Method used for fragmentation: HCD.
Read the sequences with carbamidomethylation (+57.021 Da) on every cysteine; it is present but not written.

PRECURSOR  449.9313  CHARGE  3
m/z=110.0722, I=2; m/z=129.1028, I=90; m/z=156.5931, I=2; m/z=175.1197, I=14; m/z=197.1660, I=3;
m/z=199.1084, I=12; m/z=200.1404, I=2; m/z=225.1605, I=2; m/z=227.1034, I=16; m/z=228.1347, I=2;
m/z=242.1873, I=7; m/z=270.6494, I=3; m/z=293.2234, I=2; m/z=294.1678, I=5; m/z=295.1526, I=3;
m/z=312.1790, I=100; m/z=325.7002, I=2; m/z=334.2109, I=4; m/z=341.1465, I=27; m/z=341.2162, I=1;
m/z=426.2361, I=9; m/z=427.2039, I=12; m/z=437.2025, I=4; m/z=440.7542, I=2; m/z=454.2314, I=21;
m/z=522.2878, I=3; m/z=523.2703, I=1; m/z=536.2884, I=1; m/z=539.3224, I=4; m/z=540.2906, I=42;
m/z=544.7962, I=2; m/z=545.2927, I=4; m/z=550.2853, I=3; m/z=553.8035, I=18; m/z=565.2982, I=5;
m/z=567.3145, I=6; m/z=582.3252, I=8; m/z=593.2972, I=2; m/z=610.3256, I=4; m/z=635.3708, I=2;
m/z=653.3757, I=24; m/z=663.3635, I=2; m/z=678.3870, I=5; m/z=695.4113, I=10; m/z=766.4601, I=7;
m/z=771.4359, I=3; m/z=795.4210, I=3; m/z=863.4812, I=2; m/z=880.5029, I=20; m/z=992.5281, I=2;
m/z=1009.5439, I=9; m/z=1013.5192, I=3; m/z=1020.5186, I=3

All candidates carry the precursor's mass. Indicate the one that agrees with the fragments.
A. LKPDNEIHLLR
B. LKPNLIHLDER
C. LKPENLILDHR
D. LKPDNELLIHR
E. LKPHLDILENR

Option C. The matched b and y ions number 4 for A, 4 for B, 15 for C, 6 for D and 4 for E.

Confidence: probable
Marked peaks:
175.12 → y1
312.18 → y2
156.59 → y2(2+)
427.20 → y3
540.29 → y4
270.65 → y4(2+)
653.38 → y5
766.46 → y6
880.50 → y7
440.75 → y7(2+)
1009.54 → y8
553.80 → y9(2+)
242.19 → b2
582.33 → b5
695.41 → b6
294.17 → y2-H2O
295.15 → y2-NH3
635.37 → y5-H2O
863.48 → y7-NH3
992.53 → y8-NH3
544.80 → y9-H2O(2+)
545.29 → y9-NH3(2+)
225.16 → b2-NH3
565.30 → b5-NH3
678.39 → b6-NH3
199.11 → internal PE-CO
200.14 → internal NL-CO
227.10 → internal PE
228.13 → internal NL
341.15 → internal PEN
454.23 → internal PENL
567.31 → internal PENLI
110.07 → H immonium